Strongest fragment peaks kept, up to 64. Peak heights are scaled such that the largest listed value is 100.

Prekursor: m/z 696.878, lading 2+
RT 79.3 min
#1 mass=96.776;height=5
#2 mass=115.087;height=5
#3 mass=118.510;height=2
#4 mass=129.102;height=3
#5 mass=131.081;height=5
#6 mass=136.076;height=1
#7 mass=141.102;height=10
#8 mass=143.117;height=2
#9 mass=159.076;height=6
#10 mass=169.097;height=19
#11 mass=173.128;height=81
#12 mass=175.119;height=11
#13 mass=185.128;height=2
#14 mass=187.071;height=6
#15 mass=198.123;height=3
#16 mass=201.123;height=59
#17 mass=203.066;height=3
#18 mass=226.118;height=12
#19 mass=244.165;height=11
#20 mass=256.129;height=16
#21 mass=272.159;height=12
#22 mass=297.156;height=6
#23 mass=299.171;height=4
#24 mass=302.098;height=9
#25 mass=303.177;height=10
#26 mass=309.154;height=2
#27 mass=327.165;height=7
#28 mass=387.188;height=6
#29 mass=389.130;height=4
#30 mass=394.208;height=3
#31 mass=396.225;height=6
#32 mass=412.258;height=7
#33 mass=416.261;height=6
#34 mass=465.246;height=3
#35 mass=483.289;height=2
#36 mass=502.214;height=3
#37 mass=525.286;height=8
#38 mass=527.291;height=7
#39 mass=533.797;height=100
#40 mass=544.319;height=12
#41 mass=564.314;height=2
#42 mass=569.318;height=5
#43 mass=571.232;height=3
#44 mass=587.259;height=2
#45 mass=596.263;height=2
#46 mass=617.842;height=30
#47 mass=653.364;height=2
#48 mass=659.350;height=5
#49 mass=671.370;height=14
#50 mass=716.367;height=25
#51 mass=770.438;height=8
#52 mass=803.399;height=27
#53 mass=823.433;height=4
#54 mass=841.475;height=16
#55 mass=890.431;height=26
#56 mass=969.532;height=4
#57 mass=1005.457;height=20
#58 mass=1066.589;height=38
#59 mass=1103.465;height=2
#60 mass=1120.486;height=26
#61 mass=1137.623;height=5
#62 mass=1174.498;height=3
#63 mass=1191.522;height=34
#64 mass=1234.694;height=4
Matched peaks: y2 +PK at 244.165, y4 +PA at 412.258, y5 +A at 483.289, y7 +TS at 671.370, y8 +V at 770.438, y9 +A at 841.475, y10 +Q at 969.532, y11 +P at 1066.589, y11^2 at 533.797, y12 +A at 1137.623, y12^2 at 569.318, y13^2 +P at 617.842, y14^2 +A at 653.364, b2 +SA at 159.076, b3 +P at 256.129, b4 +A at 327.165, b9 at 823.433, y1-18 at 129.102, y11-17^2 at 525.286, b4-18 at 309.154, a2 at 131.081, a4 at 299.171, int. AVT at 272.159, int. APQ at 297.156, int. PAPQ at 394.208, int. PQAV at 396.225, int. PAPQA at 465.246, int. PAPQAV at 564.314
Plausible peptides:
1. SAPAPQAVTSAPAPK - confident
Modified residues: none
Chemical formula: C61H101N17O20
Calculated mass: 1391.7409 Da
Matched intensity: 42%
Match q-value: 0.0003
Observed mass: 1391.741 Da
Peptide ends: one end was not made by the enzyme
Stretches of unproven order: P12-A13, P14-K15

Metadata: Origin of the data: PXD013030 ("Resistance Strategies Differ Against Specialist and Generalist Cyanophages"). Peptides were produced with trypsin as the protease. The spectra come from Q Exactive, and fragmentation was by HCD.